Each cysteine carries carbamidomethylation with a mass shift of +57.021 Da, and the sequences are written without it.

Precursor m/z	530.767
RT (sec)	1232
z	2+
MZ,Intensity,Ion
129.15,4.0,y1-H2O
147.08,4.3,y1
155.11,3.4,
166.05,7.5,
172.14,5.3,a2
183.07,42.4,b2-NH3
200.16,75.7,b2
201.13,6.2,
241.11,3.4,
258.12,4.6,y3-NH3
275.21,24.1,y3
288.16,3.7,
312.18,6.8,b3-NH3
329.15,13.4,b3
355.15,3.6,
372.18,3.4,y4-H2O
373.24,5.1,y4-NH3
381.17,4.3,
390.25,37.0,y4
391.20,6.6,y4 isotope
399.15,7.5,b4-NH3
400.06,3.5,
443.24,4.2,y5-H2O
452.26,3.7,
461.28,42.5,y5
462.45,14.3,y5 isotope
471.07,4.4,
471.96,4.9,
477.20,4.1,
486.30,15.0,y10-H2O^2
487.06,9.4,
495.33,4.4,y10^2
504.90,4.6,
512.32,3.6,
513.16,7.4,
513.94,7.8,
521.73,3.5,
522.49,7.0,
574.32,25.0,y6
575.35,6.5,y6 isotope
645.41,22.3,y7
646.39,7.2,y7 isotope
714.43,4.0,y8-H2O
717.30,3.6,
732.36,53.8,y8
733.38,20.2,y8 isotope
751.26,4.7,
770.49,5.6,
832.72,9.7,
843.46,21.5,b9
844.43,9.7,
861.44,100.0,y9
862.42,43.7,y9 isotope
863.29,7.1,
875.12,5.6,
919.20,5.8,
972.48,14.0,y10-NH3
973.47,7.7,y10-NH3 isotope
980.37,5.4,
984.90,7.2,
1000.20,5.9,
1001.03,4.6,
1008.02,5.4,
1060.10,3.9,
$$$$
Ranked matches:
1. AQESAIAN(deam)GAK	highly likely, 95%
Monoisotopic mass: 1059.5197 Da; Bonds covered: 10 of 10

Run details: Digested with trypsin. MS/MS on Orbitrap Fusion, fragmentation by HCD. Expect fragment mass errors of up to 0.5 m/z.